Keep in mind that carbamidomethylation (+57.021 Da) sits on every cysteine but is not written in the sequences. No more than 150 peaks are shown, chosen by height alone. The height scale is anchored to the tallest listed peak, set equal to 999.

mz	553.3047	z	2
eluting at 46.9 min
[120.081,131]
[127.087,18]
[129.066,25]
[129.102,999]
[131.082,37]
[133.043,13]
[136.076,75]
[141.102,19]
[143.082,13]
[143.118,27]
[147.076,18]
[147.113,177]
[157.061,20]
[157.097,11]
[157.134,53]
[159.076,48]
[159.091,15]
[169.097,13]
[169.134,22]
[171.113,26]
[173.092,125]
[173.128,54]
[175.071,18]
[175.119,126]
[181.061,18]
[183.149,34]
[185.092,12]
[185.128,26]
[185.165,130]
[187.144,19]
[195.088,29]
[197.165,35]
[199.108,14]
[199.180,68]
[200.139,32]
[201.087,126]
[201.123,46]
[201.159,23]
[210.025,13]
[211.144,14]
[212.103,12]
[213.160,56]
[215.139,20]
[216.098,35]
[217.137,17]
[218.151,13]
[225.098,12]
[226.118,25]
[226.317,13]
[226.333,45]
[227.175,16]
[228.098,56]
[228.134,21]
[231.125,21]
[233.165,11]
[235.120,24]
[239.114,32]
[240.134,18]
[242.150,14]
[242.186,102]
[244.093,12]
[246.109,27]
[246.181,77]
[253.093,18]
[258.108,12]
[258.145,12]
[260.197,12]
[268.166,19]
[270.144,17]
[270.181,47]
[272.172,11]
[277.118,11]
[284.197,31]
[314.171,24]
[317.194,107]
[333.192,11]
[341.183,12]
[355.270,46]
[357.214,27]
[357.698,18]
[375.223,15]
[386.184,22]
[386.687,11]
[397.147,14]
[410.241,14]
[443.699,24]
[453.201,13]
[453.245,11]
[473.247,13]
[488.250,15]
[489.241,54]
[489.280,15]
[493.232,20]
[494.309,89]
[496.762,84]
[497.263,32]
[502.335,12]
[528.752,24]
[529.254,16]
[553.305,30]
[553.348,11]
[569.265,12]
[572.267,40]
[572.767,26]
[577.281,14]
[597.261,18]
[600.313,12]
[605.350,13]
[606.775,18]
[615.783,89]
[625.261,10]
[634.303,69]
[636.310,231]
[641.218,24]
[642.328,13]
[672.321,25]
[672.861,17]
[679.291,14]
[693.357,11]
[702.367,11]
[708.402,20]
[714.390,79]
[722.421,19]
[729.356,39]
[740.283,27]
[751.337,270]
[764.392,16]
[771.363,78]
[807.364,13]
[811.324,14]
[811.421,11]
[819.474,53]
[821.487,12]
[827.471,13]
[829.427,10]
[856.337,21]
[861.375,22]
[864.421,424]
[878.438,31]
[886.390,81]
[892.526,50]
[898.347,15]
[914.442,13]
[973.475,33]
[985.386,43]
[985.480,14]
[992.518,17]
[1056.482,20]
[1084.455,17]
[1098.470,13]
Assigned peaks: 175.119 y1, 317.194 y3, 489.241 y5, 636.310 y6, 751.337 y7, 864.421 y8, 992.518 y9, 496.762 y9(2+), 242.186 b2, 355.270 b3, 488.250 y9-NH3(2+), 553.305 precursor(2+), 244.093 int. GDA, 258.108 int. DAA, 357.214 int. KID, 120.081 Imm-F, 497.263 y9(2+) 13C
What it could be:
1. LKIDFGDAAR - 0.99
Molecular formula: C49H80N14O15
Monoisotopic mass: 1104.5928 Da
Matched intensity: 26%
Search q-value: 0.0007
Further peaks fit a co-eluting peptide: HTTIFEVLPQKADR [z=3] - 239.114 b2, 453.245 b4, 489.280 y4, 600.313 b5, 714.390 y6, 729.356 b6, 827.471 y7

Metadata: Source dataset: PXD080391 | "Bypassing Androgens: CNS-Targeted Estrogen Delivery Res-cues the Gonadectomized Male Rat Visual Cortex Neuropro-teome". Sample organism: Rattus norvegicus. The study asks how androgen deprivation by orchiectomy changes the visual cortex proteome of male Brown Norway rats. It also tests whether brain-targeted estradiol delivery from DHED prodrug eye drops reverses these changes. The discovery comparison is intact (naive) versus orchiectomized rats, n=5 each; a second set compares orchiectomized rats given DHED or vehicle eye drops for 21 days. Experimental condition: strain: Brown Norway; material: visual cortex; treatment: orchiectomy. The proteins had been digested by trypsin. What were the spectra measured on? Orbitrap Exploris 480.